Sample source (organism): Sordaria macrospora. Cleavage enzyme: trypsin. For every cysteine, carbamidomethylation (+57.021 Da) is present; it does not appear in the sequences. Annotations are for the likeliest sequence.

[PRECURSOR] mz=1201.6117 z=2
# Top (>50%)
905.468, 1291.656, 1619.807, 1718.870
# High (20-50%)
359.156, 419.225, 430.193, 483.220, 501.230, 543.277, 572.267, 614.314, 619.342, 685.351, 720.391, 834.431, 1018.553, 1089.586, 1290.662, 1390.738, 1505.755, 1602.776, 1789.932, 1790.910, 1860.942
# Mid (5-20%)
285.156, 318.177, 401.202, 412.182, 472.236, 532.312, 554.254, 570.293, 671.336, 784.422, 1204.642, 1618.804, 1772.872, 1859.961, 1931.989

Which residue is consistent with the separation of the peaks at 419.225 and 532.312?
The separation is 113.087, consistent with leucine or isoleucine (L/I) at residue mass 113.084.

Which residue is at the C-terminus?
K, that is, lysine.

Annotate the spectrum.
318.177 [y3]; 419.225 [y4]; 532.312 [y5]; 619.342 [y6]; 720.391 [y7]; 834.431 [y8]; 905.468 [y9]; 1018.553 [y10]; 1089.586 [y11]; 1290.662 [y13]; 1618.804 [y16]; 1859.961 [y19]; 401.202 [b4]; 472.236 [b5]; 543.277 [b6]; 614.314 [b7]; 685.351 [b8]; 784.422 [b9]; 285.156 [int AVN]; 359.156 [int TDAA]

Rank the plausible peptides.
ITDAAAAAVNDVSNALANTSLTGNK
Conf.: almost certain

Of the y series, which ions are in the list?
y3, y4, y5, y6, y7, y8, y9, y10, y11, y13, y16 and y19.

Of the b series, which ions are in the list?
b4, b5, b6, b7, b8 and b9.

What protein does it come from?
RRM domain-containing protein (SMACR_04785, A0A8S9A4D6), residues 8 to 32.

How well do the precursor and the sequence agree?
Compared with the calculated m/z (1201.6115), the error amounts to +0.1 ppm.